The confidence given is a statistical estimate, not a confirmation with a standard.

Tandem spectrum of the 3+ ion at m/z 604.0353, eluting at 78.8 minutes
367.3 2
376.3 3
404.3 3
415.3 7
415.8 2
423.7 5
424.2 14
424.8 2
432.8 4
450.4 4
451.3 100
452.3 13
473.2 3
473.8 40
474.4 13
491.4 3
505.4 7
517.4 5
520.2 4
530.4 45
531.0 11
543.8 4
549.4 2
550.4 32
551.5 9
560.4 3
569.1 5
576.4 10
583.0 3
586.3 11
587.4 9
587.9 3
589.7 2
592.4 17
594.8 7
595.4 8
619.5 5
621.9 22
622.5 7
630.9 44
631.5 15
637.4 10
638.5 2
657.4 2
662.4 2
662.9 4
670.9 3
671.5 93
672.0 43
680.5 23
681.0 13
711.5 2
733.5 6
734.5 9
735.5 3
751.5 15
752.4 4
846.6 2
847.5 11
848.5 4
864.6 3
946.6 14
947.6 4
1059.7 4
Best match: [TMTpro]-LEAGTAVLNSVK[TMTpro], 99%
Modified residues: a TMTpro tag on the N-terminus and a TMTpro tag on K12
Molecular formula: C68[13C]14H142N16[15N]4O24
Calculated mass: 1809.0857 Da
Backbone bonds with an ion: 6 of 11
Species: Streptomyces formicae
Ions assigned: 376.3 -> y4^2+, 424.2 -> b6^2+, 432.8 -> y5^2+, 451.3 -> y1, 452.3 -> y1 M+1, 473.8 -> b7^2+, 530.4 -> b8^2+, 550.4 -> y2, 551.5 -> y2 M+1, 619.5 -> y3-H2O, 621.9 -> b10-H2O^2+, 630.9 -> b10^2+, 637.4 -> y3, 638.5 -> y3 M+1, 657.4 -> b4-H2O, 671.5 -> b11-H2O^2+, 680.5 -> b11^2+, 733.5 -> y4-H2O, 734.5 -> y4-NH3, 735.5 -> y4-NH3 M+1, 751.5 -> y4, 752.4 -> y4 M+1, 846.6 -> y5-H2O, 847.5 -> b6, 848.5 -> b6 M+1, 864.6 -> y5, 946.6 -> b7, 947.6 -> b7 M+1, 1059.7 -> b8

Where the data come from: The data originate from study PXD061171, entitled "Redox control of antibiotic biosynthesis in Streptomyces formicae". The origin of the sample is Streptomyces formicae. Recorded for this sample: material: whole-cell biomass; medium: SFM agar; time: 5 days growth. Enzyme used for proteolysis: trypsin. Mass spectrometer Orbitrap Eclipse, fragmentation CID. Fragment masses are of low resolution, good to about 0.5 m/z.